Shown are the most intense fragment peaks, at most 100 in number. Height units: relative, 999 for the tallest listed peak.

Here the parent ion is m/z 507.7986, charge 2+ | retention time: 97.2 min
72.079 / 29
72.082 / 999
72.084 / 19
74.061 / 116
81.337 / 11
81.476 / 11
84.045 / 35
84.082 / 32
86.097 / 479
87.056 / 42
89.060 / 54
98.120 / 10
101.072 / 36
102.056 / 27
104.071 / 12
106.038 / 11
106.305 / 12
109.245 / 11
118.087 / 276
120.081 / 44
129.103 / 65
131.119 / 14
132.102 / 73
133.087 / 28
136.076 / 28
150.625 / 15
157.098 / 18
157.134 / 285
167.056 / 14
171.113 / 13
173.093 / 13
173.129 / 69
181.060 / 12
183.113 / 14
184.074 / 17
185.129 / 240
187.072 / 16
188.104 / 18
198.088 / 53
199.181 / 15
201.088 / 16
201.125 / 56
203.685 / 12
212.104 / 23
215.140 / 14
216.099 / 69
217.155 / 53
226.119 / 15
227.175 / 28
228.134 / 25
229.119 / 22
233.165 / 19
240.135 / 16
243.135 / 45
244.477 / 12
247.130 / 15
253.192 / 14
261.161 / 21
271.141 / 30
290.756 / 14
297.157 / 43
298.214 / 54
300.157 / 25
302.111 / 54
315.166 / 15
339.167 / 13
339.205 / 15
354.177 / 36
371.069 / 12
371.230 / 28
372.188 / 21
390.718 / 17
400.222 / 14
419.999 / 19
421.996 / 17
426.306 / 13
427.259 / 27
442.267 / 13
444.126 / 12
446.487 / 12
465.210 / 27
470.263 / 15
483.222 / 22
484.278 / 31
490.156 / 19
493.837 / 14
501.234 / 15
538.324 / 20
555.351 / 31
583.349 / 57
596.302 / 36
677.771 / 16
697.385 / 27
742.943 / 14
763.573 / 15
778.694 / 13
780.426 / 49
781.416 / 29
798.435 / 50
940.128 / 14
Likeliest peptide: ALLEGVNTVV
Estimated probability: 0.99
Formula: C45H79N11O15; Matched intensity: 74%; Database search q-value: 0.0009; Residues whose order the peaks leave open: A1-L2
Peak assignments: imm. V at 72.082, imm. T at 74.061, imm. E-H2O at 84.045, imm. L/I at 86.097, imm. N at 87.056, imm. E at 102.056, y1 at 118.087, internal GV-CO at 129.103, internal GV at 157.098, a2 at 157.134, internal TV-CO at 173.129, internal TV-H2O at 183.113, b2 at 185.129, internal EG at 187.072, internal NT-CO at 188.104, internal NT-H2O at 198.088, internal LL-CO at 199.181, internal TV at 201.125, internal LE-CO at 215.140, internal NT at 216.099, y2 at 217.155, internal LL at 227.175, internal LE at 243.135, internal GVN at 271.141, internal VNT-H2O at 297.157, b3 at 298.214, internal LEG at 300.157, internal VNT at 315.166, internal GVNT at 372.188, b4 at 427.259, b5 at 484.278, a6 at 555.351, b6 at 583.349, b7 at 697.385, b8-H2O at 780.426, b8-NH3 at 781.416, b8 at 798.435

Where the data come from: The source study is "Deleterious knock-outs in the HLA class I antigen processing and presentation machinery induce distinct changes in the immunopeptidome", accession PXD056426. The sample was prepared from Homo sapiens. Enzyme field: none; sample not digested. MS instrument: Q Exactive HF | fragmentation: HCD.